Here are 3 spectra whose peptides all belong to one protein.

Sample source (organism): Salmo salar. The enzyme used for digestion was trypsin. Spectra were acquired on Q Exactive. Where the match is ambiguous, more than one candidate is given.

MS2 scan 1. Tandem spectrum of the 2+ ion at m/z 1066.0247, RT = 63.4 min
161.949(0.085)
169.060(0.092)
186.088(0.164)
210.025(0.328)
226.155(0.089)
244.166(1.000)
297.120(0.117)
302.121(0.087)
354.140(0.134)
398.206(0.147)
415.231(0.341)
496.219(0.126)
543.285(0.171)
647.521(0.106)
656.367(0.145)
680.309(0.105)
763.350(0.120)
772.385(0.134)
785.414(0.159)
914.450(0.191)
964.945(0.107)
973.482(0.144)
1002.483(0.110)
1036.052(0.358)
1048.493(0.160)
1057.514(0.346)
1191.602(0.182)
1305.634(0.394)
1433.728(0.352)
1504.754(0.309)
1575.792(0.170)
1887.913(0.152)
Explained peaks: b2-NH3 169.060, b2 186.088, y2-H2O 226.155, y2 244.166, b4-NH3 354.140, y4-NH3 398.206, y4 415.231, y5 543.285, y6 656.367, b8-H2O 680.309, y7 785.414, y8 914.450, y18²⁺ 973.482, precursor-NH3²⁺ 1057.514, y11 1305.634, y12 1433.728, y13 1504.754, y14 1575.792, b18 1887.913
Putative peptide: GQGQGQAAKDYIEELQGNPK
Chance of being right: 99%

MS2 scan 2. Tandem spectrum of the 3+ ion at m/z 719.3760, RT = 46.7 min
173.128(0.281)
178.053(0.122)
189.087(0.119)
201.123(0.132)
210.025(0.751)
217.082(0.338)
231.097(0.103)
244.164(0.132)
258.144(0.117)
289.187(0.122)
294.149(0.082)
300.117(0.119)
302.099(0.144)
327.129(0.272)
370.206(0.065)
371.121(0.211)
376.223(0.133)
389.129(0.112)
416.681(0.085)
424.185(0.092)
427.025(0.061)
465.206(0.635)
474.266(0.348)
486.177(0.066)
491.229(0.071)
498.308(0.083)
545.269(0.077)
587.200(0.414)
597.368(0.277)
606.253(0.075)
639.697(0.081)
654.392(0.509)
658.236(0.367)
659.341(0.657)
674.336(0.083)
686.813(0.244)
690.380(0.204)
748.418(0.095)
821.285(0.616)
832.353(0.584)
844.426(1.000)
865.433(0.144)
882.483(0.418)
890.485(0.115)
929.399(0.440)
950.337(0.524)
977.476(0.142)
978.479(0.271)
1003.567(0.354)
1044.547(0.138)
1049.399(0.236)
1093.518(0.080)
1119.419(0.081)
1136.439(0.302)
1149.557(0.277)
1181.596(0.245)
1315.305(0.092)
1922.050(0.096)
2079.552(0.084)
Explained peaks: y2-NH3 201.123, int SLG 258.144, y3 289.187, int VQAA 370.206, b8²⁺ 376.223, y5 474.266, b5 498.308, b6 597.368, b7 654.392, y7 659.341, y9 844.426, y18²⁺ 865.433, b9 882.483, y11 1044.547, b12-H2O 1181.596
Putative peptide: KVQAAVGPMTESLGQGQGQAAK
Chance of being right: 99%

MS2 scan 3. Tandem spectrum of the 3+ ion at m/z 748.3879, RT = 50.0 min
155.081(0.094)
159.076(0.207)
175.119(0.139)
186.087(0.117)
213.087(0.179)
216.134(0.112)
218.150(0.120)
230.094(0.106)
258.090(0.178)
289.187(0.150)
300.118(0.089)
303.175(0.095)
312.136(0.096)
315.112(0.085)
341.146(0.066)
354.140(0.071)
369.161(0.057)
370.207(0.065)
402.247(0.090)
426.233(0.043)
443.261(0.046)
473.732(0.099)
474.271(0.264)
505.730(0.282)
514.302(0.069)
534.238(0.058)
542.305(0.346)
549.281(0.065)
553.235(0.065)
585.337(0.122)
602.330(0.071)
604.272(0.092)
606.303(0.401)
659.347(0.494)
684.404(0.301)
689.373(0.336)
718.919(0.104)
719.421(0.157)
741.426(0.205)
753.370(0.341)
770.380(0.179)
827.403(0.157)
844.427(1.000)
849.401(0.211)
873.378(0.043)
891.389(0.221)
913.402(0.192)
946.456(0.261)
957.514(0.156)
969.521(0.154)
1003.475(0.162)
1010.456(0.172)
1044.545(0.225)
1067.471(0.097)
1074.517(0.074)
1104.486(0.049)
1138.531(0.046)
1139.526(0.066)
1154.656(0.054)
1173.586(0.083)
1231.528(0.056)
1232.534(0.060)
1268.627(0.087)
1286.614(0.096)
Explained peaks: int GP 155.081, int GQ 186.087, b2 216.134, y2 218.150, y3 289.187, int VQAA 370.207, b4-NH3 426.233, b4 443.261, y5 474.271, b5 514.302, b6 585.337, y6 602.330, y7 659.347, b7 684.404, b8 741.426, y8-NH3 770.380, y9-NH3 827.403, y9 844.427, y10 957.514, b10 969.521, y11 1044.545, y12 1173.586, b13-H2O 1268.627
Putative peptide: SKVQAAVGPMTESLGQGQGQAAK
Chance of being right: 99%

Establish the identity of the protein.
Apolipoprotein A-II (LOC106605687, A0A1S3RYP1).

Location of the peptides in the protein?
SKVQAAVGPMTESLGQGQGQAAK (91-113), KVQAAVGPMTESLGQGQGQAAK (92-113), GQGQGQAAKDYIEELQGNPK (105-124).

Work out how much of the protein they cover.
Covered: 34 of 185 residues = 18%.